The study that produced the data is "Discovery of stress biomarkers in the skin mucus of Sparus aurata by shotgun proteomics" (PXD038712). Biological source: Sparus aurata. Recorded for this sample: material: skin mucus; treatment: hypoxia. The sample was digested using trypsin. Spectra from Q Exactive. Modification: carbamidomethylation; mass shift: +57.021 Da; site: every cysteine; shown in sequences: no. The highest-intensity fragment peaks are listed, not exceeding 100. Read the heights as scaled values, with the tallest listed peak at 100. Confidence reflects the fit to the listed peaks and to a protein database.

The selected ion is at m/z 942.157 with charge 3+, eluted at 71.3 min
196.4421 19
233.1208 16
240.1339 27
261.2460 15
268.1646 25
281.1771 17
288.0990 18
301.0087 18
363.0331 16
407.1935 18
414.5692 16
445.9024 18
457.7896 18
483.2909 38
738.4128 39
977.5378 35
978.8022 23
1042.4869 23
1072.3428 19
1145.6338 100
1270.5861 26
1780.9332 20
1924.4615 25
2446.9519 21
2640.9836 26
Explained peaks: 483.2909: y5 | 738.4128: y8 | 977.5378: y11 | 1145.6338: y13 | 1270.5861: b12 | 240.1339: int AAP | 268.1646: int PVA
What it could be:
1. EPSSGQNIEVTQPVAAAPAPAAPSAPAAPK 60%
Observed mass: 2823.449 Da